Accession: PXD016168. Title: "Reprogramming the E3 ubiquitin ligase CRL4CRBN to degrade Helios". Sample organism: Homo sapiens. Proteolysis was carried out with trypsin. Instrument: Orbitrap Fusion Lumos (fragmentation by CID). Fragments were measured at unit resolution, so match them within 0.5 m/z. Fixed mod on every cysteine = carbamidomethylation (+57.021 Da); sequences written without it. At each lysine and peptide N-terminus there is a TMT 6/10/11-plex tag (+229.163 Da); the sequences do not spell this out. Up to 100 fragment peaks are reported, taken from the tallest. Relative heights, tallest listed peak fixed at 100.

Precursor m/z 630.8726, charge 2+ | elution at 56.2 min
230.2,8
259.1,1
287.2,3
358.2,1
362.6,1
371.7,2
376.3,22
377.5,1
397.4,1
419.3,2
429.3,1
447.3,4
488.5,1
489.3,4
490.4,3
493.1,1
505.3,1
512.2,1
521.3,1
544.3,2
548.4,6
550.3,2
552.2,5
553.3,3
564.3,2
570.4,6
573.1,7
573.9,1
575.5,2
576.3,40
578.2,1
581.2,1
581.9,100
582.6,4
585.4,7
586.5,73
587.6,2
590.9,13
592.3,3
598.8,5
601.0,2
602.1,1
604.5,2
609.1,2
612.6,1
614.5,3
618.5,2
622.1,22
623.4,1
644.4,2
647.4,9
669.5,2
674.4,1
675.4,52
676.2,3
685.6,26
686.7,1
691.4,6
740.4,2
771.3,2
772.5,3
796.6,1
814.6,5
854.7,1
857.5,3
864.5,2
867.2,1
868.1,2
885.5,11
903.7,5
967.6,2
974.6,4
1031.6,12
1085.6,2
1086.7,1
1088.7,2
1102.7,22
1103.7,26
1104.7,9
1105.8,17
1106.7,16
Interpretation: GCEVPLK
Probability correct: 99%
Modified residues: only the fixed ones; Elemental formula: C50[13C]8H99N11[15N]2O15S; Backbone bonds with an ion: 6 of 6; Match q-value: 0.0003; Measured neutral mass: 1259.731 Da
Peak labels: 586.5: y3, 675.4: b4, 576.3: b3, 685.6: y4, 376.3: y1, 622.1: parent-H2O^2+, 885.5: b6, 647.4: a4, 548.4: a3, 814.6: y5, 447.3: b2, 489.3: y2, 974.6: y6, 772.5: b5, 676.2: b4 13C, 287.2: b1, 419.3: a2, 587.6: y3 13C, 686.7: y4 13C, 377.5: y1 13C